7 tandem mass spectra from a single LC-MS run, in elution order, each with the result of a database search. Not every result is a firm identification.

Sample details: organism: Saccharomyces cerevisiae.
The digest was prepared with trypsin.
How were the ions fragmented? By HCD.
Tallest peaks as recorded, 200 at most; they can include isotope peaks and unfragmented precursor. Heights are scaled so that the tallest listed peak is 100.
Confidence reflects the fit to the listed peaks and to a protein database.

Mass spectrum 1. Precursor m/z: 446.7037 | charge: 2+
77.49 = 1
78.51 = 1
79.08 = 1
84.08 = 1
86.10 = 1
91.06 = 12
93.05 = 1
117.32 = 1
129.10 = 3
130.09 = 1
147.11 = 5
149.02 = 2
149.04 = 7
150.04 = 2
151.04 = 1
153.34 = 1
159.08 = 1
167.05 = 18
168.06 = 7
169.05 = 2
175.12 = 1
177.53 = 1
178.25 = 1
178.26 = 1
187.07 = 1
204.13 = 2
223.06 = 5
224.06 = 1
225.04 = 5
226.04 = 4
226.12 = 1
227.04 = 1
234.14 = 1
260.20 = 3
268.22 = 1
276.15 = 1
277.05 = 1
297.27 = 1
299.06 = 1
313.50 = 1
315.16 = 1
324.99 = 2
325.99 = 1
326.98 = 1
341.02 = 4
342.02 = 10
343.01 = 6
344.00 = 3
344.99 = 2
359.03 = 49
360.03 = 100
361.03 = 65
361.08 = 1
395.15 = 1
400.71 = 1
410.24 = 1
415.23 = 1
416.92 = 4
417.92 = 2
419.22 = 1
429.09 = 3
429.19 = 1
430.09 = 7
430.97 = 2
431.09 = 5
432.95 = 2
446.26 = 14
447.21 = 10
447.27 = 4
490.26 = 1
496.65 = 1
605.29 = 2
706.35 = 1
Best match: EGTDASQGK
How sure: 90%
Alternatives: -
Bond coverage: 6 of 8
Fragment matches: 147.11 = y1 +K; 204.13 = y2 +G; 419.22 = y4 +SQ; 490.26 = y5 +A; 605.29 = y6 +D; 706.35 = y7 +T; 187.07 = b2 +EG; 129.10 = y1-H2O; 130.09 = y1-NH3; 315.16 = y3-NH3; 159.08 = a2; 84.08 = immonium K-NH3

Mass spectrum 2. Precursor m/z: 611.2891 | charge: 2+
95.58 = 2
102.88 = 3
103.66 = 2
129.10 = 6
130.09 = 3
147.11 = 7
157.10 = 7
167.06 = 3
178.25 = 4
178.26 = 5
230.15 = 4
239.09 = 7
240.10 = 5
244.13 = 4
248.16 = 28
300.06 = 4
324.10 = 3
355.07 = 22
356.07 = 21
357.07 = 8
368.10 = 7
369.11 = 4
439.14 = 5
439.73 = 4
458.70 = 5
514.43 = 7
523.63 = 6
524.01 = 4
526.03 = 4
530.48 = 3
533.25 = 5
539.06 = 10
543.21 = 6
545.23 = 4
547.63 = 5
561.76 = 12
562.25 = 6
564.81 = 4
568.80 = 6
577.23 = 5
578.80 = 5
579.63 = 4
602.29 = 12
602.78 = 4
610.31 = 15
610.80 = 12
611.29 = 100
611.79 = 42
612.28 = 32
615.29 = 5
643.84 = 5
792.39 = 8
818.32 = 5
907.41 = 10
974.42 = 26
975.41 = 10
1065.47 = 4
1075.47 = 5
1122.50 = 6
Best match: VGSADTGRDDTK
How sure: 99%
Alternatives: -
Bond coverage: 7 of 11
Fragment matches: 147.11 = y1 +K; 248.16 = y2 +T; 792.39 = y7; 907.41 = y8 +D; 1065.47 = y10 +SA; 533.25 = y10++; 1122.50 = y11 +G; 561.76 = y11++; 157.10 = b2 +VG; 244.13 = b3 +S; 974.42 = b10; 1075.47 = b11 +T; 130.09 = y1-NH3; 230.15 = y2-H2O; 129.10 = a2; 602.29 = parent-H2O++; 611.29 = parent++; 602.78 = parent-H2O++ isotope; 611.79 = parent++ isotope; 975.41 = b10 isotope

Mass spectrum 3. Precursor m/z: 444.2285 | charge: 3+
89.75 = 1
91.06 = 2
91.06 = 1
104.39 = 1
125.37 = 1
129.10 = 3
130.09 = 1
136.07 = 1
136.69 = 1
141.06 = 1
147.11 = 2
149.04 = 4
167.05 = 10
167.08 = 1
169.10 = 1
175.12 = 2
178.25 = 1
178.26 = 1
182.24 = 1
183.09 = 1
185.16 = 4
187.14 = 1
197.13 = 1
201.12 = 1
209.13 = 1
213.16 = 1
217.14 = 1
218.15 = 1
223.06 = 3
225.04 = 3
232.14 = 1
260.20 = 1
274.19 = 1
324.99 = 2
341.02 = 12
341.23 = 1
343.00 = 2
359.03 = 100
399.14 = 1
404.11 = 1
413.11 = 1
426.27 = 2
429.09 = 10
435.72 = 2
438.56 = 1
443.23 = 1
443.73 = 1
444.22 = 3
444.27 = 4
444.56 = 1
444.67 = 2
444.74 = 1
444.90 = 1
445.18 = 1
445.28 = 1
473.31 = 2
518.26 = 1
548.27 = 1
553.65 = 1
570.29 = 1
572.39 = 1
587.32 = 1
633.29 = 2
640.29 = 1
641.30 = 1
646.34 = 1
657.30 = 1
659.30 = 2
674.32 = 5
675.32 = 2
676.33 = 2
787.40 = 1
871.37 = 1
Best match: RIANDKDDEVR
How sure: 60%
Alternatives: another sequence or form, probability 40%
Fragment matches: 175.12 = y1 +R; 274.19 = y2 +V; 518.26 = y4 +DE; 633.29 = y5 +D; 341.23 = b3 +RIA; 570.29 = b5 +ND; 438.56 = parent-NH3+++

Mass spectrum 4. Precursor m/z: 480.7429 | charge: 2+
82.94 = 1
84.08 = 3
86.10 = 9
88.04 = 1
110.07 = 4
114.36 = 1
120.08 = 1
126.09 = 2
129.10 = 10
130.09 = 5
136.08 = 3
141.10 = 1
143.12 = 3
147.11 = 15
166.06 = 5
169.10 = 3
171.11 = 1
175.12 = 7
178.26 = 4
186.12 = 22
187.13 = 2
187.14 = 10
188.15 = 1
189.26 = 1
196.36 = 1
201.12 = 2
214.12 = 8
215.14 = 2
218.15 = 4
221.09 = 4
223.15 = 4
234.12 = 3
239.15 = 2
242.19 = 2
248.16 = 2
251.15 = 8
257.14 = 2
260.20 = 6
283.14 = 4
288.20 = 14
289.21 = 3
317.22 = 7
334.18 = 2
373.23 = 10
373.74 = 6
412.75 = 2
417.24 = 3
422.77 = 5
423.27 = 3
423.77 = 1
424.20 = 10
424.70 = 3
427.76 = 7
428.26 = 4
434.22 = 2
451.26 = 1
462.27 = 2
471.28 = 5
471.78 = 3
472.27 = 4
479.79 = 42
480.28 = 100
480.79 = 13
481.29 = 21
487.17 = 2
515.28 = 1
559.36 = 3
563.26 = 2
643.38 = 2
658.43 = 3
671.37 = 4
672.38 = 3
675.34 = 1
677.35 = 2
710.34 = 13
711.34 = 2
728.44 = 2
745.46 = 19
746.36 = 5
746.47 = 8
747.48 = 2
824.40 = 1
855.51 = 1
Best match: IHFESEAK
How sure: 99%
Alternatives: -
Bond coverage: 6 of 7
Fragment matches: 147.11 = y1 +K; 218.15 = y2 +A; 434.22 = y4 +SE; 563.26 = y5 +E; 710.34 = y6 +F; 424.20 = y7++ +H; 251.15 = b2 +IH; 129.10 = y1-H2O; 130.09 = y1-NH3; 201.12 = y2-NH3; 223.15 = a2; 84.08 = immonium K-NH3; 86.10 = immonium L/I; 110.07 = immonium H; 120.08 = immonium F; 424.70 = y7++ isotope; 711.34 = y6 isotope

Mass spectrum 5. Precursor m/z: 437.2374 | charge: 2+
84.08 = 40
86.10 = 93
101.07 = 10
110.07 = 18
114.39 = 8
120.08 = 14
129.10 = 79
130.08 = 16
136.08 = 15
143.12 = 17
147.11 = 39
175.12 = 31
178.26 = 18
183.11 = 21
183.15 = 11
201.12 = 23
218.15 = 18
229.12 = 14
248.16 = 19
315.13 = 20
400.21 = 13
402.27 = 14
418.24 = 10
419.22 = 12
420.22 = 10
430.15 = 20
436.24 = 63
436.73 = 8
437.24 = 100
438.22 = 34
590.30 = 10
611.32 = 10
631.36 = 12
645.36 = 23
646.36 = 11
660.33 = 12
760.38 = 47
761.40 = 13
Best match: LDDQALAK
How sure: 98%
Alternatives: -
Bond coverage: 5 of 7
Fragment matches: 147.11 = y1 +K; 218.15 = y2 +A; 402.27 = y4 +AL; 645.36 = y6 +DQ; 760.38 = y7 +D; 229.12 = b2 +LD; 129.10 = y1-H2O; 130.08 = y1-NH3; 201.12 = a2; 84.08 = immonium K-NH3; 86.10 = immonium L/I; 101.07 = immonium Q; 646.36 = y6 isotope

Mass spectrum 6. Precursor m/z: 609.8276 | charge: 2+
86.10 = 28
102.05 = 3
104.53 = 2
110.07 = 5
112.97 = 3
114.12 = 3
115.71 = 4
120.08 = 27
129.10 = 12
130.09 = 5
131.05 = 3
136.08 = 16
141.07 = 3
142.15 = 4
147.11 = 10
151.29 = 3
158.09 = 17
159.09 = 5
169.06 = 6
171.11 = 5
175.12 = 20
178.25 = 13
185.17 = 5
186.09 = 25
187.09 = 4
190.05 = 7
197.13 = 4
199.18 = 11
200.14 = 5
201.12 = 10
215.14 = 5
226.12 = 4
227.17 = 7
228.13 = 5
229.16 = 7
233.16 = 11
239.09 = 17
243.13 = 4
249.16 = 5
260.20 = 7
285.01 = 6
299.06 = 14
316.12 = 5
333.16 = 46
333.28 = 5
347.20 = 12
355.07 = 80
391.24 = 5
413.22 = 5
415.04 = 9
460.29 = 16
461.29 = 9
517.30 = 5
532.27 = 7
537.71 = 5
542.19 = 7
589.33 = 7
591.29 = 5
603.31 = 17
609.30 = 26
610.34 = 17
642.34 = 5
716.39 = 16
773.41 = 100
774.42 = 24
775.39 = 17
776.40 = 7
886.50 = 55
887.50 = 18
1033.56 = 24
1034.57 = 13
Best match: NAFIGLAELDR
How sure: 99%
Alternatives: -
Bond coverage: 7 of 10
Fragment matches: 175.12 = y1 +R; 532.27 = y4 +ELD; 603.31 = y5 +A; 716.39 = y6 +L; 773.41 = y7 +G; 886.50 = y8 +I; 1033.56 = y9 +F; 186.09 = b2 +NA; 333.16 = b3 +F; 169.06 = b2-NH3; 158.09 = a2; 171.11 = int(IG); 215.14 = int(EL-CO); 243.13 = int(EL); 86.10 = immonium L/I; 102.05 = immonium E; 120.08 = immonium F; 187.09 = b2 isotope; 774.42 = y7 isotope; 887.50 = y8 isotope; 1034.57 = y9 isotope

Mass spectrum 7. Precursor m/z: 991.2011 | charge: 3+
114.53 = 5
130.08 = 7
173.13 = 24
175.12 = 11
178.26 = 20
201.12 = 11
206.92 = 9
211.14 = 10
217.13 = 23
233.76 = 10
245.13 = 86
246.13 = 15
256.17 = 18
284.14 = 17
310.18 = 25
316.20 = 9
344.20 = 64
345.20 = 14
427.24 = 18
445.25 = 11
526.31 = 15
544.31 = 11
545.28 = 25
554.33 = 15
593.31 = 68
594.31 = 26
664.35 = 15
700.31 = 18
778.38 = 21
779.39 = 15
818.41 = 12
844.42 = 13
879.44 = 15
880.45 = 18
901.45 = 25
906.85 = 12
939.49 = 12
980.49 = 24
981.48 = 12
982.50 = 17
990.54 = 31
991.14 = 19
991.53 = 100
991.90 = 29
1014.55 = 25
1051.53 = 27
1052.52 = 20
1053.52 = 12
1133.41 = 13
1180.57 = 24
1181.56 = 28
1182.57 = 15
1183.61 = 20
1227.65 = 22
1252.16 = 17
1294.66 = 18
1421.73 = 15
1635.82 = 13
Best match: GVVLTHYNIVAGIGGVGHNVIGWIGPTDR
How sure: 90%
Alternatives: -
Bond coverage: 8 of 28
Fragment matches: 175.12 = y1 +R; 545.28 = y5; 844.42 = y7 +WI; 901.45 = y8 +G; 1014.55 = y9 +I; 1227.65 = y11 +NV; 1421.73 = y13 +GH; 256.17 = b3 +GVV